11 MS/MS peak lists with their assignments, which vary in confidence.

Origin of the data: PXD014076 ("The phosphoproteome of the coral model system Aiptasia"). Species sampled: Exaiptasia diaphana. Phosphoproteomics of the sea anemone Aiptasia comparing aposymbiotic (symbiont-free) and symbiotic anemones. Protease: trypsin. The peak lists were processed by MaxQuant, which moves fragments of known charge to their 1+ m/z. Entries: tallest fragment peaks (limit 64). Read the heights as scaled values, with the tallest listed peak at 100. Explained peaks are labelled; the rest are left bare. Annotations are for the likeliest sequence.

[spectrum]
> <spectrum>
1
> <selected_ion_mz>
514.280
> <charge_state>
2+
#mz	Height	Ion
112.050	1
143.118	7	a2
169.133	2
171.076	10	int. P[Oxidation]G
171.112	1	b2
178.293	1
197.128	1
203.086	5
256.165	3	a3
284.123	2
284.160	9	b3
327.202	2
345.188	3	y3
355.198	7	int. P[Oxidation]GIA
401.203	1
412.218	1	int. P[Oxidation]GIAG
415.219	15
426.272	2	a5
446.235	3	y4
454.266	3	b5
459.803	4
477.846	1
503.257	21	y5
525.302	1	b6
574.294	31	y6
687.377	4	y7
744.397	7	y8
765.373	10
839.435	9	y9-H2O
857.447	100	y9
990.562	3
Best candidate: GLP[Oxidation]GIAGTP[Oxidation]GR (75%)

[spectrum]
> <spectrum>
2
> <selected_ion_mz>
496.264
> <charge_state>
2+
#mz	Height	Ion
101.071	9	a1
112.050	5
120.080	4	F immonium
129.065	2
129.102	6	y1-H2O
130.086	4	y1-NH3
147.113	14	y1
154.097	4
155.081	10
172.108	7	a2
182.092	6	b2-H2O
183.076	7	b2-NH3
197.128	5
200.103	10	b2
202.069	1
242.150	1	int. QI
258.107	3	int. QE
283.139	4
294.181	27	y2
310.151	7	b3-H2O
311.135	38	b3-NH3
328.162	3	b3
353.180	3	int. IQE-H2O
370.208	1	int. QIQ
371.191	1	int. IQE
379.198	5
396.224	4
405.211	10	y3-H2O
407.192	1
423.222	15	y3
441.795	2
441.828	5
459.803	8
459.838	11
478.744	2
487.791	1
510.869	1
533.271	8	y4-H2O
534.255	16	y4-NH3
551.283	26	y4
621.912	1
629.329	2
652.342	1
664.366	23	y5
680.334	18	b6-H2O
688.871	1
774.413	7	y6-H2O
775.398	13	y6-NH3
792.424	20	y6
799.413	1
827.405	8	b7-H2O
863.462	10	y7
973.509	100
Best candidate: QAQIQEFK (99%)
Matched intensity: 65%
Termini: one end was not made by the enzyme

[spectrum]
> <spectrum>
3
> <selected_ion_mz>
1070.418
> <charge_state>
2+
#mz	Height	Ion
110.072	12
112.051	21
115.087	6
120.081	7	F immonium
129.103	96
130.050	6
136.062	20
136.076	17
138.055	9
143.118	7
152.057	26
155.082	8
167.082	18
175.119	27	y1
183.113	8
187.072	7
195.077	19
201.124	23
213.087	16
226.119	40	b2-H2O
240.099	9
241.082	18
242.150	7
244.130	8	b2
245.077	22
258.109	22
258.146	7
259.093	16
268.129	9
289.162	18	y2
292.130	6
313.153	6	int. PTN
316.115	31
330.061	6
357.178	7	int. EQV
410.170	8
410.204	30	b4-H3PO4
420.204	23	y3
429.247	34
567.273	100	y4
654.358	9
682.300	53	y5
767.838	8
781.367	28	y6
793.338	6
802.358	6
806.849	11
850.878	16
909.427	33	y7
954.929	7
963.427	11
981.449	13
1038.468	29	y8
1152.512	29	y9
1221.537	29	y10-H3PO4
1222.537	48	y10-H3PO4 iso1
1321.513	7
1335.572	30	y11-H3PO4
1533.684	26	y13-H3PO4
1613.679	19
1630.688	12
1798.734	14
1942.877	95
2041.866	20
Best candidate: KDPS[Phospho]PTNS[Phospho]NEQVDFMNR at M+1 (98%)
Matched intensity: 43%

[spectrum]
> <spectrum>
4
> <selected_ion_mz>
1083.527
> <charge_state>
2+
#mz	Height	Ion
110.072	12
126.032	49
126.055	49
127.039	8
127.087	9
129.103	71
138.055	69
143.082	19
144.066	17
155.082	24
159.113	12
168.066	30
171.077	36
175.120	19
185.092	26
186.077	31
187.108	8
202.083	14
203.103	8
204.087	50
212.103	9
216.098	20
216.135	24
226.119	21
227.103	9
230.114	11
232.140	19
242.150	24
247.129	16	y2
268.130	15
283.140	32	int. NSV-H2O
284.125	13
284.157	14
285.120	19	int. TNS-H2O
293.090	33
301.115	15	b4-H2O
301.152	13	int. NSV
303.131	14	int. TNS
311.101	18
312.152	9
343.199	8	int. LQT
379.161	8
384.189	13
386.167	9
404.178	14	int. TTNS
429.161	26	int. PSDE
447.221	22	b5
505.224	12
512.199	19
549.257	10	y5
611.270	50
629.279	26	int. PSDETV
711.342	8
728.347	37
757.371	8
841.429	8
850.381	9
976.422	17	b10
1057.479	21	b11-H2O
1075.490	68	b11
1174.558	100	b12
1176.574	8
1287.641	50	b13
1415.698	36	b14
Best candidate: GSSSKPSDETVVLQTTTNSVE (90%)
Matched intensity: 34%
Termini: one end was not made by the enzyme

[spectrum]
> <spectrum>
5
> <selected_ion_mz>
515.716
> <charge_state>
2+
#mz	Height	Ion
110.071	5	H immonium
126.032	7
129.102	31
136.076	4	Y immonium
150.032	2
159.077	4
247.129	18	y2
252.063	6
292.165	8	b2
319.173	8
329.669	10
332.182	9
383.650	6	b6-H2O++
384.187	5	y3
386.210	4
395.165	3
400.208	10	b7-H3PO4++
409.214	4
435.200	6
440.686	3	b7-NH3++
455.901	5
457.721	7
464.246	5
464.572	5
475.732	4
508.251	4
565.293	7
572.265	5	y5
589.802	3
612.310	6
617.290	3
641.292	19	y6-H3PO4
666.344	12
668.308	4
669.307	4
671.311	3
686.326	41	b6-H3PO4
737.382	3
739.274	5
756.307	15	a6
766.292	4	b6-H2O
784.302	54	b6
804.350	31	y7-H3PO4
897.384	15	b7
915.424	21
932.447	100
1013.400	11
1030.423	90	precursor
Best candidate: KYS[Phospho]TSHLD (95%)
Matched intensity: 52%
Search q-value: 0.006
Termini: one end was not made by the enzyme

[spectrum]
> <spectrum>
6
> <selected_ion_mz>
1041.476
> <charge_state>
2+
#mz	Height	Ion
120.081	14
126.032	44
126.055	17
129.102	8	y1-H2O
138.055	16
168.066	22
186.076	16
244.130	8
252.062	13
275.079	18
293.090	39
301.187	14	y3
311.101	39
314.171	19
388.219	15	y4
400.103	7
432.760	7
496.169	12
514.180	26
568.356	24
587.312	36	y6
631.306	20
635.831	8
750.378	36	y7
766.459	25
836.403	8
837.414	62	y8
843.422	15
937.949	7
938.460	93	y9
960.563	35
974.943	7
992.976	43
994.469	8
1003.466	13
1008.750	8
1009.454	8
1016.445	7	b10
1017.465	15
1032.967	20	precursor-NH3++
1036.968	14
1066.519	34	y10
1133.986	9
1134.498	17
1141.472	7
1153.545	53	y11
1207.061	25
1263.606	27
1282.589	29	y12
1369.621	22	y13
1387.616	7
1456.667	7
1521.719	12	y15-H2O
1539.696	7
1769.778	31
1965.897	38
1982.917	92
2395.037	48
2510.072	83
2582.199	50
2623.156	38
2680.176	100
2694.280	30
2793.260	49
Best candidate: GEENLGLSESQTSYAQSGPK (90%)
Matched intensity: 26%
Termini: one end was not made by the enzyme

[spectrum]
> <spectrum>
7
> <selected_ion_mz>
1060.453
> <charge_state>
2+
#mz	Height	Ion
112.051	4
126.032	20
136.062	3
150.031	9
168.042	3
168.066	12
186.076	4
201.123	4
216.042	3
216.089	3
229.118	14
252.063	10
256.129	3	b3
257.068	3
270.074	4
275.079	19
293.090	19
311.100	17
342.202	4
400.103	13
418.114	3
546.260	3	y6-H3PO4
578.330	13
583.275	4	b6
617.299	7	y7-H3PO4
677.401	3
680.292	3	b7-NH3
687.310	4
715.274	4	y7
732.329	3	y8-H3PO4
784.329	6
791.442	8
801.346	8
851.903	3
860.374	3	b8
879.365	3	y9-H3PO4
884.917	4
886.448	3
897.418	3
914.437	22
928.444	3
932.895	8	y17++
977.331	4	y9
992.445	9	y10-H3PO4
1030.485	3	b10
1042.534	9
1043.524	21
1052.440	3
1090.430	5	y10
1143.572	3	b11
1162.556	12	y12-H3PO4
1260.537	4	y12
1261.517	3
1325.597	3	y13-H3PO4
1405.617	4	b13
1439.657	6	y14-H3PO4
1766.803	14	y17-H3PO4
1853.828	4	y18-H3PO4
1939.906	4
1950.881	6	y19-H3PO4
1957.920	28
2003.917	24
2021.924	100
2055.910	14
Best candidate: APSPTENYGIIM[Oxidation]DAGSS[Phospho]GTR (40%) or APSPTENYGIIM[Oxidation]DAGS[Phospho]SGTR (30%) or APSPTENYGIIM[Oxidation]DAGSSGT[Phospho]R (25%)

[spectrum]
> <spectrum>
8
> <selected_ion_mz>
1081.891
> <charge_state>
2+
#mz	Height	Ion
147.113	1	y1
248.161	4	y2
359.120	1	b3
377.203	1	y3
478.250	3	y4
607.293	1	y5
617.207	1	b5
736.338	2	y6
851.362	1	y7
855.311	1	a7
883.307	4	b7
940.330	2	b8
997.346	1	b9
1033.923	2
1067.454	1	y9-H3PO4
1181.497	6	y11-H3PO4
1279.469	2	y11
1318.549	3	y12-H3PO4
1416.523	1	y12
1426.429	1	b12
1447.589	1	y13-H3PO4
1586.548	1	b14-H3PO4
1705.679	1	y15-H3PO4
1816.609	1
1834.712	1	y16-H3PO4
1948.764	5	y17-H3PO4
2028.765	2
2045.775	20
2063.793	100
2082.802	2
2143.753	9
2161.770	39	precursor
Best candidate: DNEEEEHGGFS[Phospho]DEETETK at M+1 (99%)
Matched intensity: 40%
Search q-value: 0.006

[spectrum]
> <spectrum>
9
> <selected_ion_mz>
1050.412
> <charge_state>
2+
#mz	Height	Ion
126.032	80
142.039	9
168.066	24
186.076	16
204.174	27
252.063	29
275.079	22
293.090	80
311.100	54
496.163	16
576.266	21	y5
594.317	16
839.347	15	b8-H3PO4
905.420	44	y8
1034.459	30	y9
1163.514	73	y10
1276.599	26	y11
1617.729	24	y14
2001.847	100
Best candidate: DAES[Phospho]PDELEESELDNAEK (90%)
Matched intensity: 33%
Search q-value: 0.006
Termini: one end was not made by the enzyme

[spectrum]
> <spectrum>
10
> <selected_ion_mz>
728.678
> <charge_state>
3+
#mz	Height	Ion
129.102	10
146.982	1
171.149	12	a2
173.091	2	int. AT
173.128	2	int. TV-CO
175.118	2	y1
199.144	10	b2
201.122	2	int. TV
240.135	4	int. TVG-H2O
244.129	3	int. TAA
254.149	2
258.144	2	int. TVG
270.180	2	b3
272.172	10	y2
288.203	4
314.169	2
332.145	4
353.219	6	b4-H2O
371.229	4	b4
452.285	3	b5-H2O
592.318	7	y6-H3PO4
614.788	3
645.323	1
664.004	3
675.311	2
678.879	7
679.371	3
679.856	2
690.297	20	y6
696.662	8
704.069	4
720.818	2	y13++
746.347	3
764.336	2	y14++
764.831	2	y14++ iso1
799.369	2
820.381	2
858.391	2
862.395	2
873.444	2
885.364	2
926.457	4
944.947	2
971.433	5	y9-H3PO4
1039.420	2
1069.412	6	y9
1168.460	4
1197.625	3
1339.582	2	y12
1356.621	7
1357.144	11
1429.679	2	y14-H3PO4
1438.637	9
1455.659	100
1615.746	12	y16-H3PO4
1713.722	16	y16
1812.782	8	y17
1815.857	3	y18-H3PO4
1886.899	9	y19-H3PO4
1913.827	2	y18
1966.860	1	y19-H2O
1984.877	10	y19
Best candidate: VVATVGESTAAKPTT[Phospho]PPGS[Phospho]PR at M+1 (80%) or VVATVGESTAAKPT[Phospho]TPPGS[Phospho]PR at M+1 (15%)

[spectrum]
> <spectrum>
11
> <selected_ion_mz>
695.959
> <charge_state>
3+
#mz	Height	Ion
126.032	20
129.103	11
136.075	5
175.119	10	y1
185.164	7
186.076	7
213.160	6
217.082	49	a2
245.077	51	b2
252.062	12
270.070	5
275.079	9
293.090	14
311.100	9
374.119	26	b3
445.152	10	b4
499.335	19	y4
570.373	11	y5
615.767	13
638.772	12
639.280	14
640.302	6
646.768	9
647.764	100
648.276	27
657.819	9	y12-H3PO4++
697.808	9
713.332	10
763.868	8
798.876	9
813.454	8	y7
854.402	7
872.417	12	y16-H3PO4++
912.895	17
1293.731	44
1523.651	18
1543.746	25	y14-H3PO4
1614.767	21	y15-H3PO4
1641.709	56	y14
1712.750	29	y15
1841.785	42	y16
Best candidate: DEEATQES[Phospho]STDNEAPVKR (40%) or DEEATQESS[Phospho]TDNEAPVKR (30%) or DEEATQESST[Phospho]DNEAPVKR (15%)